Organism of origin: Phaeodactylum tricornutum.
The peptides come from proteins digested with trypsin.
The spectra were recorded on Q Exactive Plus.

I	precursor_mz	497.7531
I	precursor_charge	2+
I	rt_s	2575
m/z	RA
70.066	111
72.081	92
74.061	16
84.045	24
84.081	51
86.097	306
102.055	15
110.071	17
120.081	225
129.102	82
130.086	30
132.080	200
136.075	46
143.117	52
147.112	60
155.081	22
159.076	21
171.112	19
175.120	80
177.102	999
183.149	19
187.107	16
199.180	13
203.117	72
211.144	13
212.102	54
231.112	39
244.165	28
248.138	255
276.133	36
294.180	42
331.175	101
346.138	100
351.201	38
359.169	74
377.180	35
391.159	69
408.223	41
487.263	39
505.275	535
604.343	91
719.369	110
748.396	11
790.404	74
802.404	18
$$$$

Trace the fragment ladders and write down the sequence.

The precursor, m/z 497.7531 with charge state 2+, has neutral mass 993.492 Da.

The y ions, taken from the C-terminus, build up from water plus a proton (19.018):
y1 147.112: +128.094 = K
y2 294.180: +147.068 = F
y3 351.201: +57.021 = G
y4 408.223: +57.022 = G
y5 505.275: +97.052 = P
y6 604.343: +99.068 = V
y7 719.369: +115.026 = D
y8 790.404: +71.035 = A
From the final y ion to the whole peptide (MH+): 204.09 = F with the terminal +57.02

Start at 1.007 (a proton) and follow the b series from the N-terminus:
b2 276.133: +275.126 = possibly F + Q, or K + M(+15.99) (order not shown)
b3 391.159: +115.026 = D

The peptide assignment is [Carbamidomethyl]-FADVPGGFK, for which the calculated mass is 993.492 Da.

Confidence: 90%
Peak assignments: 147.11 y1; 294.18 y2; 351.20 y3; 408.22 y4; 505.28 y5; 604.34 y6; 719.37 y7; 790.40 y8; 276.13 b2; 391.16 b3; 129.10 y1-H2O; 130.09 y1-NH3; 177.10 a1; 248.14 a2; 155.08 int PG; 212.10 int PGG; 359.17 int PGGF; 70.07 immonium P; 72.08 immonium V; 84.08 immonium K-NH3; 120.08 immonium F